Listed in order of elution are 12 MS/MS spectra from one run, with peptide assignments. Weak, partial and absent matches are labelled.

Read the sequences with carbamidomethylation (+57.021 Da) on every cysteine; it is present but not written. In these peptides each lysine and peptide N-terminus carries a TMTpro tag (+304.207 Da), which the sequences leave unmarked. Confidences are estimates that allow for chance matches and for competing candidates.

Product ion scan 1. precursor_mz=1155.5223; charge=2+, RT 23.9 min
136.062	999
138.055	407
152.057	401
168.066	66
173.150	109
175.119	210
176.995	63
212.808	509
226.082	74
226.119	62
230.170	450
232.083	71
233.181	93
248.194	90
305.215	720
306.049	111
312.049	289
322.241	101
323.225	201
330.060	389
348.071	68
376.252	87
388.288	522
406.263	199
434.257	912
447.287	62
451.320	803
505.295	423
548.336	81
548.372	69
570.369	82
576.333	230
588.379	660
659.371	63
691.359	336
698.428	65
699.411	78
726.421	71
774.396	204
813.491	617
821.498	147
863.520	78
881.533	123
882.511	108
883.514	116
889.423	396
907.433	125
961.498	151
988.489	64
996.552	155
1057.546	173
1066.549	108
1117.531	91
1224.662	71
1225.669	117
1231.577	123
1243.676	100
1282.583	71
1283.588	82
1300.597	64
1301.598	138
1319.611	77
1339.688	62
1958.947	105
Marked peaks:
int(PQ)	226.119
cleaved tag	305.215
a1	406.263
b1	434.257
y1	451.320
b2	505.295
a3	548.336
y2-H2O	570.369
b3	576.333
y2	588.379
b4	691.359
y3-H2O	698.428
y3-NH3	699.411
b5-H3PO4	774.396
y4	813.491
y5-H3PO4	882.511
y5-H3PO4 isotope	883.514
b6-H3PO4	889.423
b7-H3PO4	988.489
y6-H3PO4	996.552
b8-H3PO4	1117.531
y8-H3PO4	1224.662
y8-H3PO4 isotope	1225.669
b9-H3PO4	1231.577
y9-H3PO4	1339.688
Call: EAADT[+79.9663]DVENS[+79.9663]PQHK selected as M+1 0.99
Calculated monoisotopic mass: 2308.0271 Da
Bonds covered: 7 of 13
Protein's organism: Mus musculus

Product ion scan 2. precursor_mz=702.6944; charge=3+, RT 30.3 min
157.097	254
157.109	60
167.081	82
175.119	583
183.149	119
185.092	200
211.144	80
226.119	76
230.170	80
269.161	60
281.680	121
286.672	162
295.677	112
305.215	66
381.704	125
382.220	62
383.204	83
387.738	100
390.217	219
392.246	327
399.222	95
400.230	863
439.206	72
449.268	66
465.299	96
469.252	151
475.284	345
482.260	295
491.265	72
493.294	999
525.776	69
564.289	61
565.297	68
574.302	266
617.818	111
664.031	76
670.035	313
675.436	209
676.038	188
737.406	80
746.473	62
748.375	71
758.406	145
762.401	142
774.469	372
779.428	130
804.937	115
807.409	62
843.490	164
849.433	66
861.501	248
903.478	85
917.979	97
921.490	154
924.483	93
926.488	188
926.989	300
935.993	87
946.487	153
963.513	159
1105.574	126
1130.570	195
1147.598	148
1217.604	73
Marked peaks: no ion series assigned
Call: not identified

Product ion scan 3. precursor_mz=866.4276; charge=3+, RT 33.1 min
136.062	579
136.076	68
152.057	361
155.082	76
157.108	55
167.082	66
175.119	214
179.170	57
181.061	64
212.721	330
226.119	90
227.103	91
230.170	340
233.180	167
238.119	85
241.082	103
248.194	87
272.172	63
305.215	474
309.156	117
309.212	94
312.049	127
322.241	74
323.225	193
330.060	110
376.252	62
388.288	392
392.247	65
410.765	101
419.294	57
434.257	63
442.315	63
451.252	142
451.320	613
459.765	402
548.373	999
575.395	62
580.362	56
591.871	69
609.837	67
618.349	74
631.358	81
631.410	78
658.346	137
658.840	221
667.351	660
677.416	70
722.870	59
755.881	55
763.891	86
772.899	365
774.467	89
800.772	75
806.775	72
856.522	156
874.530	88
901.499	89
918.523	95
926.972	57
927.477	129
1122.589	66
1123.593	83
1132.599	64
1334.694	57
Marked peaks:
int(PG)	155.082
int(PGA)	226.119
cleaved tag	305.215
b2++	309.212
b4-NH3++	451.252
y1	451.320
b4++	459.765
y2	548.373
b7++	609.837
y3-H3PO4	631.410
b8-H2O++	658.346
b8-NH3++	658.840
b8++	667.351
b9-NH3++	722.870
b10-H3PO4++	772.899
y6-H3PO4	856.522
b4-NH3	901.499
b4	918.523
Call: RRWDQTADQT[+79.9663]PGAT[+79.9663]PK selected as M+1 0.99
Calculated monoisotopic mass: 2595.2493 Da
Bonds covered: 6 of 15
Protein's organism: Mus musculus

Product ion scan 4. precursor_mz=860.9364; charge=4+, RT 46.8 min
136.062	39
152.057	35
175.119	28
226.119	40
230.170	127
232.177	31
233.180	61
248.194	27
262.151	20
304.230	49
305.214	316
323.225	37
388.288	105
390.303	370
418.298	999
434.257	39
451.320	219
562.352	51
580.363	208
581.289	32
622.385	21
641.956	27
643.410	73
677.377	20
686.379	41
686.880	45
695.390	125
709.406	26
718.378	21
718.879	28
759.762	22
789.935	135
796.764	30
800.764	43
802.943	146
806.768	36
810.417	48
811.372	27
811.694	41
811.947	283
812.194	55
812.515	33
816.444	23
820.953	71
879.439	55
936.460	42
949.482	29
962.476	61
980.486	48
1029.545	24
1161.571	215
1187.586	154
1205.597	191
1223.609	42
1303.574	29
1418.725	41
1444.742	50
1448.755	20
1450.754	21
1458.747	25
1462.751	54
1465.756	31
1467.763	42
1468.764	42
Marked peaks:
cleaved tag	305.214
a1	390.303
b1	418.298
y1	451.320
y2-H2O	562.352
y2	580.363
b3++	641.956
y3	709.406
b6++	812.515
y5-H2O	949.482
Call: IKKPEDS[+79.9663]ERDS[+79.9663]DEEEEK selected as M+1 0.65; anything else 0.35

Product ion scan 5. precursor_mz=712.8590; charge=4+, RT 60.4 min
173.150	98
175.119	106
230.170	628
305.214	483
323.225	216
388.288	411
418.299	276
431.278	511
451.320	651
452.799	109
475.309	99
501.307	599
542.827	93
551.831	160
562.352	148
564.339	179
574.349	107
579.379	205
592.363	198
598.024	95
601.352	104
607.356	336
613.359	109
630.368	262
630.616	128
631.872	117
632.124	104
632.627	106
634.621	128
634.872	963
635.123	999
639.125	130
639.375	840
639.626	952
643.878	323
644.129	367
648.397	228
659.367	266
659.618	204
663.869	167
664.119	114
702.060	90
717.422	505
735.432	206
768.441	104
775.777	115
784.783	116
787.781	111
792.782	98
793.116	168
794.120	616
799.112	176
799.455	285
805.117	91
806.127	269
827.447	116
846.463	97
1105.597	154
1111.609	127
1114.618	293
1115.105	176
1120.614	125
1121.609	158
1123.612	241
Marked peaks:
cleaved tag	305.214
b1	418.299
b5++	431.278
y1	451.320
b7-H3PO4++	501.307
b8-H3PO4++	551.831
y2-NH3	562.352
b3-H2O	574.349
y2	579.379
b3	592.363
y3-H3PO4	648.397
y4-H3PO4	735.432
Call: LSSLRAS[+79.9663]TSKS[+79.9663]ESS[+79.9663]QK 0.50; LSSLRAS[+79.9663]TS[+79.9663]KSESS[+79.9663]QK 0.20; LSSLRAS[+79.9663]TSKS[+79.9663]ES[+79.9663]SQK 0.10; anything else 0.20
Same sequence; the site is what is uncertain.

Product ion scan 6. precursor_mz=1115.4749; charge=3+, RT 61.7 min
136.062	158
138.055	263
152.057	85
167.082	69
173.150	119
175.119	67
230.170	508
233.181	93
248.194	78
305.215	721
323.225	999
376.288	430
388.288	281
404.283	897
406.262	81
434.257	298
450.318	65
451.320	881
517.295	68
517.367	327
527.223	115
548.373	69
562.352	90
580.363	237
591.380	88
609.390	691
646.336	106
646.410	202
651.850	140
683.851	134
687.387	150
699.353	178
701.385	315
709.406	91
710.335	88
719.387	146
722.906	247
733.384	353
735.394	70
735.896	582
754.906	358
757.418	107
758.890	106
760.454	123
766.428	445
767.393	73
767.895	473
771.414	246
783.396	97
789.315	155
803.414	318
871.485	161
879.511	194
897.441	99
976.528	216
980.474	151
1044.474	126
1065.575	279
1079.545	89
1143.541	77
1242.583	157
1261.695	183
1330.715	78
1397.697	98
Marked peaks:
cleaved tag	305.215
a1	376.288
b1	404.283
y1	451.320
b2	517.367
y3-H2O	591.380
y3	609.390
b3	646.410
y10-H3PO4++	699.353
b4	760.454
y5	871.485
b6	976.528
y10-H3PO4	1397.697
Call: VIENTDGS[+79.9663]EEEM[+15.9949]DARDS[+79.9663]DFN[+0.9840]GTK 0.75; anything else 0.25

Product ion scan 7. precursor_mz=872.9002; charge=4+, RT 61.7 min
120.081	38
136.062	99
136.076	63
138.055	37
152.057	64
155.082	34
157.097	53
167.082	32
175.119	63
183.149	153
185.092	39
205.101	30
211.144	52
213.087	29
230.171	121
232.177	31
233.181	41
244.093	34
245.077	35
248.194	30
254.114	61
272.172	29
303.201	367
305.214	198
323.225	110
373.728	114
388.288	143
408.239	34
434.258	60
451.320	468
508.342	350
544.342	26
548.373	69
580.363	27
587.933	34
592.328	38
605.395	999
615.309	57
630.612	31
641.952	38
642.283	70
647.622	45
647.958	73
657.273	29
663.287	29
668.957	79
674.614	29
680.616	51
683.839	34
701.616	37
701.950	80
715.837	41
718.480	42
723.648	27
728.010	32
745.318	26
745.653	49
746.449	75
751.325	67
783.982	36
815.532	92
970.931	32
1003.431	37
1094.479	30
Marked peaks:
immonium Y	136.076
int(PG)	155.082
int(SP-CO)	157.097
int(SP-H2O)	167.082
int(PL-CO)	183.149
int(SP)	185.092
int(PL)	211.144
int(EN)	244.093
int(ED)	245.077
y3++	303.201
cleaved tag	305.214
b4++	373.728
b5-H3PO4++	408.239
y1	451.320
y2	508.342
y3	605.395
b15+++	701.616
b15+++ isotope	701.950
b10-H3PO4++	715.837
y4	718.480
b4	746.449
y5	815.532
Call: GRLDS[+79.9663]SEM[+15.9949]DHSENEDYTMSSPLPGK selected as M+2 0.60; GRLDSSEM[+15.9949]DHSENEDYTMSS[+79.9663]PLPGK selected as M+2 0.10; GRLDSS[+79.9663]EM[+15.9949]DHSENEDYTMSSPLPGK selected as M+2 0.10; GRLDS[+79.9663]SEM[+15.9949]DHSEN[+0.9840]EDYTMSSPLPGK selected as M+1 0.05; anything else 0.15

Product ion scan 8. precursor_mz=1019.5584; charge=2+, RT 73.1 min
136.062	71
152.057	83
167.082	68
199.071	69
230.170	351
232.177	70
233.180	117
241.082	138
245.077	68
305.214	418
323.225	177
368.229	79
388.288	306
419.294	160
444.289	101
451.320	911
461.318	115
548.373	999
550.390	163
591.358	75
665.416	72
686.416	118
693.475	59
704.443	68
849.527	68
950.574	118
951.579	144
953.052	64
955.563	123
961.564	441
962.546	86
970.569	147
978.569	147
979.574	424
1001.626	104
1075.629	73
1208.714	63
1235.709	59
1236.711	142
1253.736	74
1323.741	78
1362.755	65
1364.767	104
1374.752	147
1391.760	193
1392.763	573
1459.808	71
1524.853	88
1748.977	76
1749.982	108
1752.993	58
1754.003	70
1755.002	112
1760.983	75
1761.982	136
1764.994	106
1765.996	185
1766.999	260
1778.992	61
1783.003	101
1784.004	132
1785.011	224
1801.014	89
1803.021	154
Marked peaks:
cleaved tag	305.214
y1	451.320
b1	461.318
y2	548.373
b2-NH3	591.358
a3	693.475
b3-NH3	704.443
b4	849.527
a5	950.574
a5 isotope	951.579
y7-H3PO4	961.564
b5	978.569
b5 isotope	979.574
b8	1235.709
b8 isotope	1236.711
b10-H3PO4	1391.760
b10-H3PO4 isotope	1392.763
Call: RFIQELSGSS[+79.9663]PK selected as M+1 0.80; RFIQELSGS[+79.9663]SPK selected as M+1 0.10; anything else 0.10
Same sequence; the site is what is uncertain.
Protein's organism: Mus musculus

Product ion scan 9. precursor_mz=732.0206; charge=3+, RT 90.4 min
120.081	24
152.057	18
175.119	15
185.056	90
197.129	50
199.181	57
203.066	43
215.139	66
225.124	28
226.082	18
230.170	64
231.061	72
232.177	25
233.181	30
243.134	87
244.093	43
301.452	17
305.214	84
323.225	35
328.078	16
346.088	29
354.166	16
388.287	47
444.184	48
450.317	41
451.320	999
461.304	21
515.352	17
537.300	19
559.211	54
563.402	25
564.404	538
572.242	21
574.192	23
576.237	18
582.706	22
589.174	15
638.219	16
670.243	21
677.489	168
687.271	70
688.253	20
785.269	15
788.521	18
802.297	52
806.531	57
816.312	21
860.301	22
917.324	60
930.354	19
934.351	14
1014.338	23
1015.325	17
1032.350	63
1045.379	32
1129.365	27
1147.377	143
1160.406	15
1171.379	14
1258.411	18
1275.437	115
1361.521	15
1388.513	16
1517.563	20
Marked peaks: no ion series assigned
Call: no reliable match

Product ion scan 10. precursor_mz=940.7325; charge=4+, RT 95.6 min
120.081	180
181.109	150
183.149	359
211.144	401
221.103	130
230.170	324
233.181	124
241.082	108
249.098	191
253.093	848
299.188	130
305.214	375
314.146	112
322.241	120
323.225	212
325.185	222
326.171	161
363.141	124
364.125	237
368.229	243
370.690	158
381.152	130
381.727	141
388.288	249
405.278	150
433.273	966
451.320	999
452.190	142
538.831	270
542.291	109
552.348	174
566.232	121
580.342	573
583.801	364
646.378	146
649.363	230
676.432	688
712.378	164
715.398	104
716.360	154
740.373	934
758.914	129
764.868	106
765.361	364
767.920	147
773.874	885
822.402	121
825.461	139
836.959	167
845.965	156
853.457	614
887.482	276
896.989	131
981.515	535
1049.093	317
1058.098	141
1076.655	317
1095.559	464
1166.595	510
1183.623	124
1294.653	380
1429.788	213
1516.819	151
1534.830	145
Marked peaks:
immonium F	120.081
int(PL-CO)	183.149
int(PL)	211.144
int(HD)	253.093
cleaved tag	305.214
int(QNA)	314.146
int(DPL)	326.171
int(QHD)	381.152
a1	405.278
b1	433.273
y1	451.320
int(AQHD)	452.190
y6++	538.831
a2	552.348
b2	580.342
y8++	646.378
y3	676.432
a3	712.378
b9++	716.360
b3	740.373
b10-H2O++	764.868
b10-NH3++	765.361
y11-H3PO4++	767.920
b10++	773.874
b11++	822.402
a4	825.461
y13-H3PO4++	845.965
b4	853.457
b5	981.515
y17-H3PO4++	1058.098
y6	1076.655
b6	1095.559
b7	1166.595
b8	1294.653
y11-H3PO4	1534.830
Call: QFCLQNAQHDPLLTGVSSS[+79.9663]TNPFRPQK selected as M+1 0.40; QFCLQNAQHDPLLTGVSS[+79.9663]STNPFRPQK selected as M+1 0.30; QFCLQNAQHDPLLTGVS[+79.9663]SSTNPFRPQK selected as M+1 0.25
Same sequence; the site is what is uncertain.
Protein's organism: Mus musculus

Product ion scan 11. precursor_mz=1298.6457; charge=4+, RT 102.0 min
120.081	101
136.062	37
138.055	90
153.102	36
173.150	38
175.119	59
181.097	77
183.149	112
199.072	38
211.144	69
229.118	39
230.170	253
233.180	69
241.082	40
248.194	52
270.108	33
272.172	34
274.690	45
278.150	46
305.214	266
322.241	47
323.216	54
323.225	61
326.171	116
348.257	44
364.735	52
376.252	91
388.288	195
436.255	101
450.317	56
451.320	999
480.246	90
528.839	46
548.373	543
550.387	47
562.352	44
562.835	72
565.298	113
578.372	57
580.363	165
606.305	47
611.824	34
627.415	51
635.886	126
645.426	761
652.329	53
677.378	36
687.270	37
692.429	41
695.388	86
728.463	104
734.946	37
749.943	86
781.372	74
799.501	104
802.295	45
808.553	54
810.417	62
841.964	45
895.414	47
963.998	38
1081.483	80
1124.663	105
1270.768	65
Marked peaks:
immonium F	120.081
int(LP-CO)	183.149
int(LP)	211.144
int(DL)	229.118
y2++	274.690
cleaved tag	305.214
y3++	323.216
int(PLD)	326.171
a1	348.257
y4-H3PO4++	364.735
b1	376.252
y1	451.320
b4++	528.839
y2	548.373
int(EK)	562.352
y8-H3PO4++	562.835
b5++	578.372
y8++	611.824
y3-H2O	627.415
b6++	635.886
y3	645.426
int(DEK)	677.378
b7++	692.429
y4-H3PO4	728.463
b8++	749.943
y5-H3PO4	799.501
b2	808.553
b10-H3PO4++	841.964
b12-H3PO4++	963.998
y8-H3PO4	1124.663
b6	1270.768
Call: AKFTVDLDS[+79.9663]DEDFSGLDEKDEDEDFLPLDAT[+79.9663]PPK selected as M+1 0.85; anything else 0.15
Calculated monoisotopic mass: 5189.4929 Da
Bonds covered: 11 of 33
Protein's organism: Mus musculus

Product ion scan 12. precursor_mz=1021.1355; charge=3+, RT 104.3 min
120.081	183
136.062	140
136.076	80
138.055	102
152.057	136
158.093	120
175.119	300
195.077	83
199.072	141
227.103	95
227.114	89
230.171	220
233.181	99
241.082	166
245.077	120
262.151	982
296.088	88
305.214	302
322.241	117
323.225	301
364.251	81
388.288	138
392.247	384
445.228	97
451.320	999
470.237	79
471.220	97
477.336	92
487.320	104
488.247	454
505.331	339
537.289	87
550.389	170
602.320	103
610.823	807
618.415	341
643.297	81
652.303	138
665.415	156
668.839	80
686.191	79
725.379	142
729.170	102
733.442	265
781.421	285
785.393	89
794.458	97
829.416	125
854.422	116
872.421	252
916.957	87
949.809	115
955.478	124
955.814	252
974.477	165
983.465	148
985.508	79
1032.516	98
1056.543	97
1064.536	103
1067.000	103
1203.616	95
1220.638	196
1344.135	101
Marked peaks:
immonium F	120.081
y1-NH3	158.093
y1	175.119
int(PE)	227.103
y2	262.151
cleaved tag	305.214
a1	364.251
b1	392.247
y8++	445.228
y4-H2O	470.237
y4-NH3	471.220
a2	477.336
b2-H2O	487.320
y4	488.247
b2	505.331
y10++	537.289
y11++	610.823
b3	618.415
b4	733.442
y14++	781.421
y7-NH3	785.393
y8-NH3	872.421
y17-H3PO4++	916.957
y18-H3PO4++	974.477
y9-NH3	985.508
b7-H3PO4	1032.516
y10-NH3	1056.543
y11-NH3	1203.616
y11	1220.638
Call: SLLDS[+79.9663]DDS[+79.9663]SDLLDFALSASRPESR selected as M+1 0.50; SLLDS[+79.9663]DDSS[+79.9663]DLLDFALSASRPESR selected as M+1 0.45
Same sequence; the site is what is uncertain.
Protein's organism: Mus musculus

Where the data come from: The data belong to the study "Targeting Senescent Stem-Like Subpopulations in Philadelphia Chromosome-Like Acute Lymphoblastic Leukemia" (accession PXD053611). The sample was obtained from Mus musculus. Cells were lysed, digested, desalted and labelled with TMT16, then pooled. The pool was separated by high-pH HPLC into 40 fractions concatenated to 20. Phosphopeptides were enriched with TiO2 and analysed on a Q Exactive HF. Recorded for this sample: run type: fraction series; material: leukemia cells from xenograft; health: CRLF2-rearranged Ph-like B-cell acute lymphoblastic leukemia; treatment: ruxolitinib in vivo; extract: TiO2 phosphopeptide enrichment; mixed channels: ruxolitinib 0, 3, 7, 28, 56 days in two xenograft models; fraction: 6. Peptides were produced with trypsin as the protease. Mass spectrometer Q Exactive HF, fragmentation HCD.